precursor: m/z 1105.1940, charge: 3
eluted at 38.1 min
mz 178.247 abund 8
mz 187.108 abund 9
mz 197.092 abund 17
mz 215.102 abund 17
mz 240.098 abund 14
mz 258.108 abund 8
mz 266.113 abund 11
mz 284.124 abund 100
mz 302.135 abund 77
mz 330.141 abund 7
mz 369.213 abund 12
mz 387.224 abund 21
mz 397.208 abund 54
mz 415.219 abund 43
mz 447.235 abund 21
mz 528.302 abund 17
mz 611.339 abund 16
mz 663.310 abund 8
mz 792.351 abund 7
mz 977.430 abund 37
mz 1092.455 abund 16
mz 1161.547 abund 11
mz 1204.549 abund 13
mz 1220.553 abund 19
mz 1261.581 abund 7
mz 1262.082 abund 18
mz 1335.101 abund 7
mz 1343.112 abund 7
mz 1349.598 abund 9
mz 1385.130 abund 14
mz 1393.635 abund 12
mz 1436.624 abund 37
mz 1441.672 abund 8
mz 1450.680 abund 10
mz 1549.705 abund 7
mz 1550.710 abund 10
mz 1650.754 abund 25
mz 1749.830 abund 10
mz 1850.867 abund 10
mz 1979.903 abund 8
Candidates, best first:
1) [+26.0157]-TSSIITYNSGNAVETVTISEKDGQETDHYK - 0.90
Modified residues: an acetaldehyde adduct on the N-terminus
Monoisotopic mass: 3312.5634 Da
Backbone bonds with an ion: 20 of 29
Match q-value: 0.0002
Order not shown by the fragments: T1-S2, S9-V13, G23-Q24, T26-D27, H28-K30
Assigned peaks: 187.108 a2; 197.092 b2-H2O; 215.102 b2; 240.098 int(QE-H2O); 258.108 int(QE); 284.124 b3-H2O; 302.135 b3; 330.141 int(SGNA); 387.224 a4; 397.208 b4-H2O; 415.219 b4; 447.235 y3; 528.302 b5; 611.339 b6-H2O; 663.310 y5; 792.351 y6; 977.430 y8; 1092.455 y9; 1204.549 y22(2+); 1220.553 y10; 1261.581 y23(2+); 1262.082 y23(2+) iso1; 1343.112 y24(2+); 1349.598 y11; 1385.130 y25-NH3(2+); 1393.635 y25(2+); 1436.624 y12; 1441.672 y26-NH3(2+); 1549.705 y13; 1550.710 y13 iso1; 1650.754 y14; 1749.830 y15; 1850.867 y16; 1979.903 y17

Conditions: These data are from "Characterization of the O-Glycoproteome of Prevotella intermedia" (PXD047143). Sample source (organism): Prevotella intermedia ATCC 25611 = DSM 20706. Recorded for this sample: strain: ATCC 25611. The proteins underwent trypsin digestion. Mass spectrometer used: Orbitrap Fusion Lumos.